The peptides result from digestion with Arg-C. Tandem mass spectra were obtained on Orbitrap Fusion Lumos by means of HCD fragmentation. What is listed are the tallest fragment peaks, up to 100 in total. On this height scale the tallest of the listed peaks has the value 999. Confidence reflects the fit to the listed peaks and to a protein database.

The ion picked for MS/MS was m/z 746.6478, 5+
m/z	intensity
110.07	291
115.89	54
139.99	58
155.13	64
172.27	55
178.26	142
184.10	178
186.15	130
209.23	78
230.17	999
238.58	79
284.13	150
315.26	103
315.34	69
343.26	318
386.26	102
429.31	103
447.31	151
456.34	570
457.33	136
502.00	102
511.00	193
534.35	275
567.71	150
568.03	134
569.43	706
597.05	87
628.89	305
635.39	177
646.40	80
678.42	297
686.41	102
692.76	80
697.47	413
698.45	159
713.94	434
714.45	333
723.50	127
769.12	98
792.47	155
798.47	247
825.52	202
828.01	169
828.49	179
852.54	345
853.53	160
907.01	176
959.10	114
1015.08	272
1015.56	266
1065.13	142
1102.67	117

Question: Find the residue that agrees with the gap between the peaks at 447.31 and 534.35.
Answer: Gap: 87.04 | Match: serine (S) | Residue mass: 87.03

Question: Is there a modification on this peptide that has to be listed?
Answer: Yes. Modification list: a TMT 6/10/11-plex tag on the N-terminus, a TMT 6/10/11-plex tag on K9, succinylation on K17, a TMT 6/10/11-plex tag on K21 and a TMT 6/10/11-plex tag on K26.

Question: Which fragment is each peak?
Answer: 447.31 y2 +AK[TMT6plex] | 534.35 y3 +S | 635.39 y4 +T | 798.47 y5 +Y | 628.89 y7 2+ +TK[TMT6plex] | 678.42 y8 2+ +V | 713.94 y9 2+ +A | 828.01 y10 2+ +K[Succinyl] | 1015.08 y14 2+ | 343.26 b1 +[TMT6plex]-L | 456.34 b2 +L | 569.43 b3 +L | 723.50 b5 +PG | 852.54 b6 +E | 697.47 b9 2+ +LAK[TMT6plex] | 511.00 b10 3+ +H | 567.71 b12 3+ +AV | 959.10 b14 2+ +SE | 429.31 y2-H2O | 315.26 a1 | 284.13 internal PGE | 110.07 imm(H) | 230.17 tag ion

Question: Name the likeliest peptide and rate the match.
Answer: [TMT6plex]-LLLPGELAK[TMT6plex]HAVSEGTK[Succinyl]AVTK[TMT6plex]YTSAK[TMT6plex]
Confidence: fairly confident
Lower-ranked matches: none in contention